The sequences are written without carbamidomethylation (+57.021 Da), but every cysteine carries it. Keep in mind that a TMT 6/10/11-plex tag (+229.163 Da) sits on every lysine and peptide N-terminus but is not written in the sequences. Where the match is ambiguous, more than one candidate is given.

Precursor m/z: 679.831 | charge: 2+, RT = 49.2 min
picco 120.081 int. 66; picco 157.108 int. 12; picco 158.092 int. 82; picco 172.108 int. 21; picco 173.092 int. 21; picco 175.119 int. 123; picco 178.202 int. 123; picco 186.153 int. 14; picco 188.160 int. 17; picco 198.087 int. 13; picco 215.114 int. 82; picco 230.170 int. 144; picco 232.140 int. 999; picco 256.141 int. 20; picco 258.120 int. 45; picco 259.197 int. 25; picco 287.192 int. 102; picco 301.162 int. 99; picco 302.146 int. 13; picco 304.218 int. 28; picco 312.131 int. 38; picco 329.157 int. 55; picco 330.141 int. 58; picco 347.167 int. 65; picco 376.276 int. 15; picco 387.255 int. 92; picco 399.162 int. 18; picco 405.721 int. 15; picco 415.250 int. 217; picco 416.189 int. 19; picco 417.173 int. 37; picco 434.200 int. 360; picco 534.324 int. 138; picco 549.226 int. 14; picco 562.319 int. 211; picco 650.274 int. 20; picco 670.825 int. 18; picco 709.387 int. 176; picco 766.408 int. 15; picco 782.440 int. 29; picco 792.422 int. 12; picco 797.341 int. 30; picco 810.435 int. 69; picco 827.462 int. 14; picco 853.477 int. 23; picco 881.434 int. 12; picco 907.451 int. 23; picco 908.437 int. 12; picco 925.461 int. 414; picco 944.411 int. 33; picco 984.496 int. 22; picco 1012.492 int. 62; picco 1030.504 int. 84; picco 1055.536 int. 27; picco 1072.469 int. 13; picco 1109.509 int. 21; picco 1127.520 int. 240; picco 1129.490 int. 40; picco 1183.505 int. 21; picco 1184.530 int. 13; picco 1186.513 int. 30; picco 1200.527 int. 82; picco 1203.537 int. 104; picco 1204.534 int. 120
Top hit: GQFFTDSN[+0.9840]GR
Estimated confidence: 0.99
PTMs: deamidation on N8
Formula: C56[13C]4H88N15[15N]O20
Monoisotopic mass: 1357.6465 Da
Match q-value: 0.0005
Taxon: Mus musculus
Measured neutral mass: 1357.647 Da
Order not fixed by the main ion series: none
Fragment assignments: Imm-F = 120.081; y1-H2O+ = 157.108; y1-NH3+ = 158.092; y1+ = 175.119; y2-NH3+ = 215.114; tag ion = 230.170; y2+ = 232.140; a1+ = 259.197; b1+ = 287.192; y3-H2O+ = 329.157; y3-NH3+ = 330.141; y3+ = 347.167; a2+ = 387.255; b2+ = 415.250; y4-H2O+ = 416.189; y4-NH3+ = 417.173; y4+ = 434.200; a3+ = 534.324; y5+ = 549.226; b3+ = 562.319; y6+ = 650.274; prec-H2O++ = 670.825; b4+ = 709.387; a5+ = 782.440; b5-H2O+ = 792.422; y7+ = 797.341; b5+ = 810.435; b6-H2O+ = 907.451; b6-NH3+ = 908.437; b6+ = 925.461; y8+ = 944.411; a7+ = 984.496; b7+ = 1012.492; y9+ = 1072.469; b8-H2O+ = 1109.509; b8+ = 1127.520

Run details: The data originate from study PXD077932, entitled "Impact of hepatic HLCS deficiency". The sample was obtained from Mus musculus. The sample: run type: fraction series; material: liver; genotype: Hlcs floxed; time: 24 h fasted; tmt mix: eGFP-injected control and iCre-injected Hlcs liver knockout; fraction: 14. Digested with trypsin. Mass spectrometer Orbitrap Fusion Lumos, fragmentation HCD.